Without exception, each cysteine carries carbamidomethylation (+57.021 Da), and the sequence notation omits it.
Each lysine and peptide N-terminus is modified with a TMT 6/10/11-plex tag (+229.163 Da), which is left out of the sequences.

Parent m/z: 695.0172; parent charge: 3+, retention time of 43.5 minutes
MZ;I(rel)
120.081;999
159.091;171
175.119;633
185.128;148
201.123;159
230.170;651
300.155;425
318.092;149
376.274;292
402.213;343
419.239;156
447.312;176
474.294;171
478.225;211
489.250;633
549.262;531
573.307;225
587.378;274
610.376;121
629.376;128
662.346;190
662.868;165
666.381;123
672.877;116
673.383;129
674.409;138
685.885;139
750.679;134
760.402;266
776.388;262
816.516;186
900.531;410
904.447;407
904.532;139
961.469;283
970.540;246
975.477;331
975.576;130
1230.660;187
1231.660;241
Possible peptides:
1. MLISN(+0.98)DAFGQNIASSER [0.90]
Modifications: deamidation on N5
Monoisotopic mass: 2082.0255 Da
Precursor error: +2.1 ppm
Source protein: FprA family A-type flavoprotein (DQK91_13865, A0A6P1ZEH7)
Residues: 162-178
Observed mass: 2082.030 Da
Order not fixed by the main ion series: M1-L2, N5-F8, S14-E16
What each peak is: 120.08 -> immonium F, 230.17 -> whole tag, 175.12 -> y1, 549.26 -> y5, 904.45 -> y8, 961.47 -> y9, 587.38 -> b3, 776.39 -> y7, 478.23 -> y4, 662.35 -> y6, 474.29 -> b2, 318.09 -> int(SN(+0.98)D), 674.41 -> b4

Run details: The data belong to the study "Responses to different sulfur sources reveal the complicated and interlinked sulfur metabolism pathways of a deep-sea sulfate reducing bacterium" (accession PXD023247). The biological material was derived from Oceanidesulfovibrio marinus. The peptides come from proteins digested with trypsin. The fragmentation method was HCD, and the measurements were made on Q Exactive Plus.